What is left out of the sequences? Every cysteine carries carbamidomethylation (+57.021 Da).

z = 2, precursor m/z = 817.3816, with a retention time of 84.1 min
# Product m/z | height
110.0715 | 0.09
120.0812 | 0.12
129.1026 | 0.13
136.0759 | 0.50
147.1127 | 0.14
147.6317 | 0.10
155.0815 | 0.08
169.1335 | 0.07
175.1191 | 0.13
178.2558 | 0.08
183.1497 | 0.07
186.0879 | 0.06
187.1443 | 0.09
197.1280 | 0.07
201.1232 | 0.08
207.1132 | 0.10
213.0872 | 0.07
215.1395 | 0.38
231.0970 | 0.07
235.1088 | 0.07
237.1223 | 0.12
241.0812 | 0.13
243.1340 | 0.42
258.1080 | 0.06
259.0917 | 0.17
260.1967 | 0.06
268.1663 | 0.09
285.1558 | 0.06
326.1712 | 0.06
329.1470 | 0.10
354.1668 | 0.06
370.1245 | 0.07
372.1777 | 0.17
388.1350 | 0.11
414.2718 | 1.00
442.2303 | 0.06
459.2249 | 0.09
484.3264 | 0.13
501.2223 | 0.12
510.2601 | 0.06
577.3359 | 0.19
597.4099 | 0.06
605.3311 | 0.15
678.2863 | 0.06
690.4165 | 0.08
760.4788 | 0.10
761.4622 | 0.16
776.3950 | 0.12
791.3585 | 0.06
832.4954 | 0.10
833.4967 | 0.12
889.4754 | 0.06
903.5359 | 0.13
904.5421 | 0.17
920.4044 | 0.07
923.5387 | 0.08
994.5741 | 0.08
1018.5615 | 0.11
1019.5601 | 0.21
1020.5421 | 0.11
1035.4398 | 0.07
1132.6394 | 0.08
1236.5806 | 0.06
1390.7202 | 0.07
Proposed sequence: YAYSEMLGNPDFVK, probability 0.90
Modified residues: none
Molecular formula: C75H108N16O23S
Error: -0.5 ppm
Matched intensity: 18%
Backbone bonds with an ion: 6 of 13
Fragment ions: 147.1127 [y1]; 605.3311 [y5]; 776.3950 [y7]; 889.4754 [y8]; 1236.5806 [y11]; 235.1088 [b2]; 129.1026 [y1-H2O]; 207.1132 [a2]; 120.0812 [imm F]; 136.0759 [imm Y]
Further peaks fit a co-eluting peptide: IEEELDAAALYPGLK [z=2] - 243.1340 [b2]; 260.1967 [y2]; 372.1777 [b3]; 414.2718 [y4]; 501.2223 [b4]; 577.3359 [y5]; 690.4165 [y6]; 832.4954 [y8]; 903.5359 [y9]; 1018.5615 [y10]

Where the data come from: The material is from Moorella thermoacetica ATCC 39073. Recorded for this sample: strain: ATCC 39073. The digesting enzyme was trypsin. Spectra were recorded on Orbitrap Fusion Lumos using HCD fragmentation.